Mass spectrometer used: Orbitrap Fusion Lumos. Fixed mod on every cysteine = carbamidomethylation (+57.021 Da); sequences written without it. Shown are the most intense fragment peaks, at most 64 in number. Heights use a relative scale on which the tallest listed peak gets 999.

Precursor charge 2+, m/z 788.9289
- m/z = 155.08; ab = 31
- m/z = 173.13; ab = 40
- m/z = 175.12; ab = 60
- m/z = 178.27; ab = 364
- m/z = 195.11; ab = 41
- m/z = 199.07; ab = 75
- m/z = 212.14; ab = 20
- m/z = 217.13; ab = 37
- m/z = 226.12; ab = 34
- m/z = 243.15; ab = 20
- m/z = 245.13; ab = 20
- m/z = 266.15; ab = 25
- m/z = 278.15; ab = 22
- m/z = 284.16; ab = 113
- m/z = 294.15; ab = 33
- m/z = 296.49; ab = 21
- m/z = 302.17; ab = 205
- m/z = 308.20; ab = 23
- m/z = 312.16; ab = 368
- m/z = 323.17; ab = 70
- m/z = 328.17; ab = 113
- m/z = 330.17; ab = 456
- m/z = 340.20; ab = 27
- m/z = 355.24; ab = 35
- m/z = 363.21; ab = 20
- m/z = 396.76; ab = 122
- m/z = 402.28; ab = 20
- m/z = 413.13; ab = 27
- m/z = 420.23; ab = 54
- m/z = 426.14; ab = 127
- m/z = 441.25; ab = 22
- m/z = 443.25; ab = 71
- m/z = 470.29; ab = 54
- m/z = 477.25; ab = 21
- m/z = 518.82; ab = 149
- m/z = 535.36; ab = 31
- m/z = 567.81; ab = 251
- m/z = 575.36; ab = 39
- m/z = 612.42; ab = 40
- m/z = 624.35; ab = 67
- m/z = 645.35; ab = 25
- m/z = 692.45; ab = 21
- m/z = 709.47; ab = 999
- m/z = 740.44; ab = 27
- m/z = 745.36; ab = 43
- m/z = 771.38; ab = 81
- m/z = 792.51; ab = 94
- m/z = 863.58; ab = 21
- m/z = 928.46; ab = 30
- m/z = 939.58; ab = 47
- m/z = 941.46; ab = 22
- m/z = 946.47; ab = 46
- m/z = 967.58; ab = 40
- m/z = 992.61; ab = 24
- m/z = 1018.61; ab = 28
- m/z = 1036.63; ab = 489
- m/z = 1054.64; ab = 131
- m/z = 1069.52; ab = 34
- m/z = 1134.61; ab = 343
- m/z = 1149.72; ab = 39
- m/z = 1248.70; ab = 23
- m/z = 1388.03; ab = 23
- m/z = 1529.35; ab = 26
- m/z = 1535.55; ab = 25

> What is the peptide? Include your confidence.
[Acetyl]-SSILPFT[Phospho]PPIVKR, very strong, 99%

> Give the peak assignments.
175.12 [y1], 195.11 [internal PP], 199.07 [b2-H2O], 217.13 [internal PF-CO], 245.13 [internal PF], 302.17 [a3], 308.20 [internal PPI], 312.16 [b3-H2O], 330.17 [b3], 355.24 [y6++], 396.76 [y7-H3PO4++], 402.28 [y3], 426.14 [internal PFT[Phospho]], 443.25 [b4], 470.29 [y8-H3PO4++], 518.82 [y9-H3PO4++], 535.36 [internal PPIVK], 567.81 [y9++], 575.36 [y10-H3PO4++], 612.42 [y5], 624.35 [y10++], 692.45 [y6-NH3], 709.47 [y6], 792.51 [y7-H3PO4], 939.58 [y8-H3PO4], 1036.63 [y9-H3PO4], 1134.61 [y9], 1149.72 [y10-H3PO4]